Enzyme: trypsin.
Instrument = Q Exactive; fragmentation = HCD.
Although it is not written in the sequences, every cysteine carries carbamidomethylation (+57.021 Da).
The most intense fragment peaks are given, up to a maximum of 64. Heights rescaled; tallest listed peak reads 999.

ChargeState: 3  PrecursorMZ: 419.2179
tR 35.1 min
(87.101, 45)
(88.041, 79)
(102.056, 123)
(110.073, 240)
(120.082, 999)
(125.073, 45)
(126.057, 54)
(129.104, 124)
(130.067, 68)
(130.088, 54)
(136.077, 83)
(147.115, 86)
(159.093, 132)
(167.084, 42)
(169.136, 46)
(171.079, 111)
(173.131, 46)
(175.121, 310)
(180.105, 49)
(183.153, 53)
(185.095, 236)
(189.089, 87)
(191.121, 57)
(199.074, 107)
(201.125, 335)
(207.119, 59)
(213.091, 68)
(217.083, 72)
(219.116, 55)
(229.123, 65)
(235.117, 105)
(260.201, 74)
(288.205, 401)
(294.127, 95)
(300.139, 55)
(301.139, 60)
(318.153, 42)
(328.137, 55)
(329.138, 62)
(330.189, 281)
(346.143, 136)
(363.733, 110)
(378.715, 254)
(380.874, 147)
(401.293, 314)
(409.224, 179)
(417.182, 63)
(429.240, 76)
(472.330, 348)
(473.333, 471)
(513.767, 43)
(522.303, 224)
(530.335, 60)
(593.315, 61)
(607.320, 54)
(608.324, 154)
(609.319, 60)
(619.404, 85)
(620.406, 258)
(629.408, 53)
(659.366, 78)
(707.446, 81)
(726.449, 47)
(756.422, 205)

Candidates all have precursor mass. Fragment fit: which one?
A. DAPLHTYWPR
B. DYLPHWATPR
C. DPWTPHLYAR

C: DPWTPHLYAR. Matching b and y ions: 1 for A, 1 for B and 8 for C.

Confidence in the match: confident, 99%
Explained peaks: a1+ = 88.041 | immonium H = 110.073 | immonium Y = 136.077 | immonium W = 159.093 | y1+ = 175.121 | a2+ = 185.095 | b2+ = 213.091 | y5++ = 330.189 | y6++ = 378.715 | y9+++ = 380.874 | y3+ = 409.224 | y7++ = 429.240 | y8-NH3++ = 513.767 | y4+ = 522.303 | y5+ = 659.366 | y6+ = 756.422